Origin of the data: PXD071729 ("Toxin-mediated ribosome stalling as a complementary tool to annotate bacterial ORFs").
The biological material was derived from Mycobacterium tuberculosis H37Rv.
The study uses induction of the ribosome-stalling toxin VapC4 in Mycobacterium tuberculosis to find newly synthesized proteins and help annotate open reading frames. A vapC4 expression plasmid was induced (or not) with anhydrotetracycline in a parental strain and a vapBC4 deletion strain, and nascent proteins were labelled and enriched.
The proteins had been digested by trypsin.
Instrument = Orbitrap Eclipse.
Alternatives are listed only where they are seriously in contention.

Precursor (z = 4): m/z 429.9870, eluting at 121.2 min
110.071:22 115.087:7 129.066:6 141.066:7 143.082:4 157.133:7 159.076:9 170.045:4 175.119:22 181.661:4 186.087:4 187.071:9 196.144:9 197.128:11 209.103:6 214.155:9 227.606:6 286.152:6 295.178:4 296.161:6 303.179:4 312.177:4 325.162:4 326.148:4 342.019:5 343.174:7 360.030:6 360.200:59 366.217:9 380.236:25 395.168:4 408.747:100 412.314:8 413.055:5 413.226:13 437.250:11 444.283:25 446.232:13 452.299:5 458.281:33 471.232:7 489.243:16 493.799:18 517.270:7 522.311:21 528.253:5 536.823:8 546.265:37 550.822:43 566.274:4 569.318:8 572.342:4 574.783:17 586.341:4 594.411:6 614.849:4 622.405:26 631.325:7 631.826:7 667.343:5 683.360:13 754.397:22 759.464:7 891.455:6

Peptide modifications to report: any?
The answer is no.

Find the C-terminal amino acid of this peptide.
Arginine, written R.

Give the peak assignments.
y1 +R: 175.12
y2 +Q: 303.18
y3 +G: 360.20
y4 +E: 489.24
y5 +G: 546.27
b4: 452.30
b6 +VA: 622.41
b7 +H: 759.46
b7²⁺: 380.24
b8²⁺ +G: 408.75
b9²⁺ +V: 458.28
b10²⁺ +A: 493.80
b11²⁺ +G: 522.31
b12²⁺ +G: 550.82
b13²⁺ +A: 586.34
b14²⁺ +G: 614.85
y2-NH3: 286.15
y3-NH3: 343.17
y4-H2O: 471.23
y5-H2O: 528.25
y13-H2O²⁺: 574.78
a6: 594.41
internal-AG: 129.07
internal-GE-CO: 159.08
internal-GQ: 186.09
internal-GE: 187.07
internal-VP: 197.13
internal-AH: 209.10
H immonium: 110.07

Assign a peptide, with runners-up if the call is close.
RVPVVAHGVAGGAGEGQR
Conf.: 99%
Apparently also in the isolation window: QIAAALDAAHANGVTHR, 4+, precursor 429.73. Ions: y2 312.18, y3 413.23, y5 569.32, y6 683.36, y7 754.40, y8 891.46